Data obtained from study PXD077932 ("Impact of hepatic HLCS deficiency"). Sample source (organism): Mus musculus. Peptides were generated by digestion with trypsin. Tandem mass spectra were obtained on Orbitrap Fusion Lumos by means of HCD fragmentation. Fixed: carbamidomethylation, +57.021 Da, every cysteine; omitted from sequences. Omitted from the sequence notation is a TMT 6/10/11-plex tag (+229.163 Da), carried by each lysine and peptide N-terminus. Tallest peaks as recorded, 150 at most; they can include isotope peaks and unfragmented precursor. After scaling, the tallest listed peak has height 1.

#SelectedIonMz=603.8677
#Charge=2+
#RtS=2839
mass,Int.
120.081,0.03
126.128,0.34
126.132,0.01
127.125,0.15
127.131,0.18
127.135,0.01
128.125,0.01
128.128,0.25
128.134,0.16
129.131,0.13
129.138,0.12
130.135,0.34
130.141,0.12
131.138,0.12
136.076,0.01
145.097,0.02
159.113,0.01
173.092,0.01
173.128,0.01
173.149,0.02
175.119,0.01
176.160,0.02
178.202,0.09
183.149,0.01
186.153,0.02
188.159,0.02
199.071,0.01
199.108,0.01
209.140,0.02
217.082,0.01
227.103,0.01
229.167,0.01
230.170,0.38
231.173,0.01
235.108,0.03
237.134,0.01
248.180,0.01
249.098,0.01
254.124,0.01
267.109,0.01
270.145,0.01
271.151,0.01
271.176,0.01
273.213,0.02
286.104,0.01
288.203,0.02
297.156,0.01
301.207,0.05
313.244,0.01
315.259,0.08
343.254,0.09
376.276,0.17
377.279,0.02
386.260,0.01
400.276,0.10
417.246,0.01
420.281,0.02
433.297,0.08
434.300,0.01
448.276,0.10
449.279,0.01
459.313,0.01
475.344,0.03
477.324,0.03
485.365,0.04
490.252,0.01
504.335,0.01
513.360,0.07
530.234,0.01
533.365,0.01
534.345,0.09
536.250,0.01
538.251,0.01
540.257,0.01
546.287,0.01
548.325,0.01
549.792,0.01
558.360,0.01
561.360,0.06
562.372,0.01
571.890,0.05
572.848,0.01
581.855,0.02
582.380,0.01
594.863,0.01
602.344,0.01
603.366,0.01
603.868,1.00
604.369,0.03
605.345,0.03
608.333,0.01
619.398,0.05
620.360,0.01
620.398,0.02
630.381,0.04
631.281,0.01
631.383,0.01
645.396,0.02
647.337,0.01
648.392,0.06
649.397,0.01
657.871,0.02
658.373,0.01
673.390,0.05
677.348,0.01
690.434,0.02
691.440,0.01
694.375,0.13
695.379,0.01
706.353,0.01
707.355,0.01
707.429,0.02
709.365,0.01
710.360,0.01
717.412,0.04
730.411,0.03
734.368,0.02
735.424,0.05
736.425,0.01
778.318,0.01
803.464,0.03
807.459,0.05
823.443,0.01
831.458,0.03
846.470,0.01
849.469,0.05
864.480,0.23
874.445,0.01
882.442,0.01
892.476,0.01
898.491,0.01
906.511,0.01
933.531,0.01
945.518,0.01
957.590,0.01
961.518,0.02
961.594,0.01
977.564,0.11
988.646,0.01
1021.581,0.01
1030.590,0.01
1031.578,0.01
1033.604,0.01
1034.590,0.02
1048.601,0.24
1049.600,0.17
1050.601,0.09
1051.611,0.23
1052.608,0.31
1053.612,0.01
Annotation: 376.276 (y1 +K), 477.324 (y2 +T), 534.345 (y3 +G), 694.375 (y4 +C), 807.459 (y5 +L), 864.480 (y6 +G), 343.254 (b1 +L), 400.276 (b2 +G), 513.360 (b3 +L), 673.390 (b4 +C), 730.411 (b5 +G), 831.458 (b6 +T), 459.313 (y2-H2O), 677.348 (y4-NH3), 846.470 (y6-H2O), 315.259 (a1), 485.365 (a3), 645.396 (a4), 803.464 (a6), 594.863 (precursor-H2O²⁺), 603.868 (precursor²⁺), 230.170 (whole tag), 126.128 (tag reporter), 126.132 (tag reporter), 127.125 (tag reporter), 127.131 (tag reporter), 127.135 (tag reporter), 128.125 (tag reporter), 128.128 (tag reporter), 128.134 (tag reporter), 129.131 (tag reporter), 129.138 (tag reporter), 130.135 (tag reporter), 130.141 (tag reporter), 131.138 (tag reporter), 231.173 (whole tag+i), 377.279 (y1+i), 604.369 (precursor²⁺+i), 695.379 (y4+i)
First choice: LGLCGTK
Estimated probability: 99%
Theoretical neutral mass: 1205.7208 Da; Backbone bonds with an ion: 6 of 6; Residues the ladder does not order: none